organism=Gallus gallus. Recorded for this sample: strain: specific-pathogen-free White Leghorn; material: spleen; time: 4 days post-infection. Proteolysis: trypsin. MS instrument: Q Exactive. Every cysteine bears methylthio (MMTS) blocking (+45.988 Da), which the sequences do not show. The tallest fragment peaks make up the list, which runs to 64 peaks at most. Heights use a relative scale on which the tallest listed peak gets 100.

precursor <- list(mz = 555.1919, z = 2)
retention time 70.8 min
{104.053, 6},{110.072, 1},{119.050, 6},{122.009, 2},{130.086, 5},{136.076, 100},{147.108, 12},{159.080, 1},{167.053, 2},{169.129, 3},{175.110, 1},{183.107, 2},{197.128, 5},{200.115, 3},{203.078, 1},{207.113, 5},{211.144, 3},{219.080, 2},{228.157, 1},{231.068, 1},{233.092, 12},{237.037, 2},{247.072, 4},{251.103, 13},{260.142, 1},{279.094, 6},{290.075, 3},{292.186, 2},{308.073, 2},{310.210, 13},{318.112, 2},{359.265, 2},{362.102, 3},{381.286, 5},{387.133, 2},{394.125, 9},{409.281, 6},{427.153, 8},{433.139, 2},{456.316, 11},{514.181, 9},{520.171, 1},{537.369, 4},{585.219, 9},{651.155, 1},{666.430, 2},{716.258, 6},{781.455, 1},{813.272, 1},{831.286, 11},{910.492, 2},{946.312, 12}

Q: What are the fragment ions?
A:
427.153 y_3 +CMK
514.181 y_4 +S
585.219 y_5 +A
716.258 y_6 +M
831.286 y_7 +D
946.312 y_8 +D
279.094 b_2 +YD
394.125 b_3 +D
130.086 y_1-NH3
260.142 y_2-H2O
813.272 y_7-H2O
251.103 a_2
219.080 int DM-CO
237.037 int SC
247.072 int DM
308.073 int ASC
318.112 int DMA
362.102 int DDM
433.139 int DDMA
104.053 M immonium
136.076 Y immonium

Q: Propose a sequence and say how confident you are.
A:
1) YDDMASCMK (99%)

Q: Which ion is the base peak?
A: For m/z 136.076, the assignment is Y immonium: the immonium ion of tyrosine.

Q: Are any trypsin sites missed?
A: The peptide contains none.

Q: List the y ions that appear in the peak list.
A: y3, y4, y5, y6, y7 and y8.

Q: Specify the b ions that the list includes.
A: b2 and b3.